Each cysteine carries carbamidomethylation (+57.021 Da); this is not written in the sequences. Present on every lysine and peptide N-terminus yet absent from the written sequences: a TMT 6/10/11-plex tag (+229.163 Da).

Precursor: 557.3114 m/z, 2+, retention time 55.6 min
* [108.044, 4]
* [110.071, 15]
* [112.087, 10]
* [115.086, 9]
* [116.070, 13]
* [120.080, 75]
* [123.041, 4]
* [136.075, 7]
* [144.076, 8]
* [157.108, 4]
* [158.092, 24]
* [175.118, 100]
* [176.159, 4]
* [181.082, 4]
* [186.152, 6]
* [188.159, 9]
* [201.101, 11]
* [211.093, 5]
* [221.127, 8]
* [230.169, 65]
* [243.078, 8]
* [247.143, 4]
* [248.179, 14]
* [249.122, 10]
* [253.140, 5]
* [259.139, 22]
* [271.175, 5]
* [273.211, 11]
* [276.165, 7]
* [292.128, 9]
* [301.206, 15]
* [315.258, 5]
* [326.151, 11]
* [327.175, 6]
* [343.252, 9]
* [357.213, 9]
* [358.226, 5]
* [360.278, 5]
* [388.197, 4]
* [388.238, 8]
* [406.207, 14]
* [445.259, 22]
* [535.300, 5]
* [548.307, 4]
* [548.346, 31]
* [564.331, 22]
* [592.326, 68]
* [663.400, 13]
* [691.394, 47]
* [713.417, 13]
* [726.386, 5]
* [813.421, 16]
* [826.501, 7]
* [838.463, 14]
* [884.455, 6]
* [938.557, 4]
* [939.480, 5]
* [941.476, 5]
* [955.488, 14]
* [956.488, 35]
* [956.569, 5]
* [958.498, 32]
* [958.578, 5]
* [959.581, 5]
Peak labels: 175.12 y1, 276.17 y2, 726.39 y6, 813.42 y7, 301.21 b1, 388.24 b2, 445.26 b3, 592.33 b4, 691.39 b5, 838.46 b6, 157.11 y1-H2O, 158.09 y1-NH3, 259.14 y2-NH3, 406.21 y3-NH3, 253.14 y4-NH3^2, 273.21 a1, 564.33 a4, 663.40 a5, 548.31 parent-H2O^2, 221.13 int FT-CO, 247.14 int FV, 249.12 int FT, 292.13 int SGF, 112.09 imm R-NH3, 120.08 imm F, 230.17 cleaved tag
Peptide: ASGFVFTR 99%
Molecular formula: C49[13C]4H81N12[15N]O13
Theoretical neutral mass: 1112.6181 Da
Share of listed intensity explained: 63%
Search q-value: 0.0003
From protein: Helicase-like transcription factor (Hltf, Q6PCN7)
Position in protein: 867-874
Taxon: Mus musculus
Measured neutral mass: 1112.608 Da
Order taken from the database: none

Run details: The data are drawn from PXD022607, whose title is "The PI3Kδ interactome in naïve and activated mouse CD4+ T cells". Sample organism: Mus musculus. The enzyme used for digestion was trypsin. Run on Q Exactive Plus, fragmented with HCD.